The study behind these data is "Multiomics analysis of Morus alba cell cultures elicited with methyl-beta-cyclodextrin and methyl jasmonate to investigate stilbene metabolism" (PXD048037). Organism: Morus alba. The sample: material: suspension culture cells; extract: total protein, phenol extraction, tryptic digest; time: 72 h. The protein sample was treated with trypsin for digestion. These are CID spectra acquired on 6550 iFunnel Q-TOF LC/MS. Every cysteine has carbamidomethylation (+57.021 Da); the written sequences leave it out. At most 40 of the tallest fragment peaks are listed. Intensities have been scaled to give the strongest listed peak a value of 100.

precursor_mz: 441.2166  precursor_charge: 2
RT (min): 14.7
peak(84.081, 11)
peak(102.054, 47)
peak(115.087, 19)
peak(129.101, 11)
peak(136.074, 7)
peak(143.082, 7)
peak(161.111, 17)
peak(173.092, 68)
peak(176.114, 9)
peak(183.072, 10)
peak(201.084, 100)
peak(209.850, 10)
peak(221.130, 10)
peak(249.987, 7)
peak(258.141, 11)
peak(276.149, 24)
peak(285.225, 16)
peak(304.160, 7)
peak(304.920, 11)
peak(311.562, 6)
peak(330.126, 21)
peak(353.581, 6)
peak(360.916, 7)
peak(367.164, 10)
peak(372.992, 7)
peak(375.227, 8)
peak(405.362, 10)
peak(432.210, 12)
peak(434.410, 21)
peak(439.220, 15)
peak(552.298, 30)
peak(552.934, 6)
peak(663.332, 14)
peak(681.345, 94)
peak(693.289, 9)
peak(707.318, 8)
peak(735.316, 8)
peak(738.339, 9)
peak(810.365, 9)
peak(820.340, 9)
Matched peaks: [(276.149, "y(2)"), (439.220, "y(3)"), (552.298, "y(4)"), (681.345, "y(5)"), (201.084, "b(2)"), (330.126, "b(3)"), (735.316, "b(6)"), (129.101, "y(1)-18"), (258.141, "y(2)-18"), (663.332, "y(5)-18"), (183.072, "b(2)-18"), (173.092, "a(2)"), (707.318, "a(6)"), (432.210, "precursor-18^2"), (84.081, "imm K-17"), (102.054, "imm E"), (136.074, "imm Y")]
Candidate: AEEIYEK 0.90
Monoisotopic mass: 880.4178 Da
Mass error: +0.9 ppm
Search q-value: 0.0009
Protein match: Adenosylhomocysteinase (L484_026840, W9R5W4)
Order not shown by the fragments: A1-E2